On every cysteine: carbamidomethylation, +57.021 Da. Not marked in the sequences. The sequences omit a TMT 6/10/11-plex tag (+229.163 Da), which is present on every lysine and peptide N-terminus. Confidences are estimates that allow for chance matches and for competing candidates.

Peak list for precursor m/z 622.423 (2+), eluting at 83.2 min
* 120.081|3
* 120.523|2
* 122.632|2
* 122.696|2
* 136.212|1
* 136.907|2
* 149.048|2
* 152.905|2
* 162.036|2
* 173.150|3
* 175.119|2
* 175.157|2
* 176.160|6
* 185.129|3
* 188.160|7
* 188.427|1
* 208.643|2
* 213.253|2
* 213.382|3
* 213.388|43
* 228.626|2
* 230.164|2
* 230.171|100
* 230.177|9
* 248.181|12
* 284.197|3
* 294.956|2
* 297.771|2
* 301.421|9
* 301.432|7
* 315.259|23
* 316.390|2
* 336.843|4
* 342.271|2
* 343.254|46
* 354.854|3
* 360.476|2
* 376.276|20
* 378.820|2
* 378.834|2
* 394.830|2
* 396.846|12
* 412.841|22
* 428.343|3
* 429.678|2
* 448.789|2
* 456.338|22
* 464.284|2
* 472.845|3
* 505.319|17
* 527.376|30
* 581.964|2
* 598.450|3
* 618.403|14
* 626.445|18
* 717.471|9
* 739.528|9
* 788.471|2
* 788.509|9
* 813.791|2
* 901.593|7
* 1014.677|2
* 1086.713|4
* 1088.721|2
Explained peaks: 185.129 = int(IA) | 230.171 = intact tag | 284.197 = int(IAV) | 315.259 = a1 | 343.254 = b1 | 376.276 = y1 | 428.343 = a2 | 456.338 = b2 | 505.319 = y2 | 527.376 = b3 | 598.450 = a4 | 618.403 = y3 | 626.445 = b4 | 717.471 = y4 | 739.528 = b5 | 788.509 = y5 | 901.593 = y6
First choice: LIAVLEK
Probability: 0.65
Competing matches: LLAVLEK (0.30)
Leucine and isoleucine cannot be told apart here.

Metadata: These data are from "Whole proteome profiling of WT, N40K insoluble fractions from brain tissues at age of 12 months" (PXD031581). The sample was prepared from Mus musculus. Sample details: run type: fraction series; material: hippocampus; time: 12 months of age; extract: RIPA-insoluble fraction (8 M urea, 2% SDS); tmt mix: wild type and N40K transgenic; fraction: 34. For digestion, trypsin was used. For these measurements the instrument was Q Exactive HF and fragmentation was done by HCD.